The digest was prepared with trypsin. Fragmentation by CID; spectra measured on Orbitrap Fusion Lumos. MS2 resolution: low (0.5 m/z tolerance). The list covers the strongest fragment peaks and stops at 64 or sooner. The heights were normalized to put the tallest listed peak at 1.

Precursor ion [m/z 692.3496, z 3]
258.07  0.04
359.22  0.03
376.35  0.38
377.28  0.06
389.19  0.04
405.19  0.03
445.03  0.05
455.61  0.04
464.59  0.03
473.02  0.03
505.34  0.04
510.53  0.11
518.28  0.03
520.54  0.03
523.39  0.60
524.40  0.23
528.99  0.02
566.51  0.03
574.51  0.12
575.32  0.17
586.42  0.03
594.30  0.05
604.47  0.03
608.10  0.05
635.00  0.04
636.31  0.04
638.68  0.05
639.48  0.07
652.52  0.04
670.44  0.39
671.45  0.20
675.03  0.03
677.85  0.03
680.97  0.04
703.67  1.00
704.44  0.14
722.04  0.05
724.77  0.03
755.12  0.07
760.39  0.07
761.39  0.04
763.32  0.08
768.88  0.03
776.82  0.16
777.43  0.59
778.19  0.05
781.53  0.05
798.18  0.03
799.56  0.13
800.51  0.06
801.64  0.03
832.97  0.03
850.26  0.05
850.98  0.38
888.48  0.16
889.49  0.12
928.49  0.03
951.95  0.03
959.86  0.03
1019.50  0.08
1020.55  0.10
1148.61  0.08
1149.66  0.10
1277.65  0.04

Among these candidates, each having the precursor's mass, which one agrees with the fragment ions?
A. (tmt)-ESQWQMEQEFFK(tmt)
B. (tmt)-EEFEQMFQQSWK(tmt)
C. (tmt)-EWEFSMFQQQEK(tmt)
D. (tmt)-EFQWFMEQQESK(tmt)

Choice A, (tmt)-ESQWQMEQEFFK(tmt).

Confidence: 0.99
Labelled peaks: 359.22 -> b1+; 376.35 -> y1+; 377.28 -> y1+ 13C; 505.34 -> y2-H2O+; 510.53 -> b6++; 523.39 -> y2+; 524.40 -> y2+ 13C; 528.99 -> y6++; 574.51 -> b3+ or b7++; 594.30 -> y7++; 652.52 -> y3-H2O+; 670.44 -> y3+; 671.45 -> y3+ 13C; 703.67 -> b9++; 760.39 -> b4+; 761.39 -> b4+ 13C; 776.82 -> b10++; 781.53 -> y4-H2O+; 799.56 -> y4+; 800.51 -> y4+ 13C; 888.48 -> b5+; 1019.50 -> b6+; 1148.61 -> b7+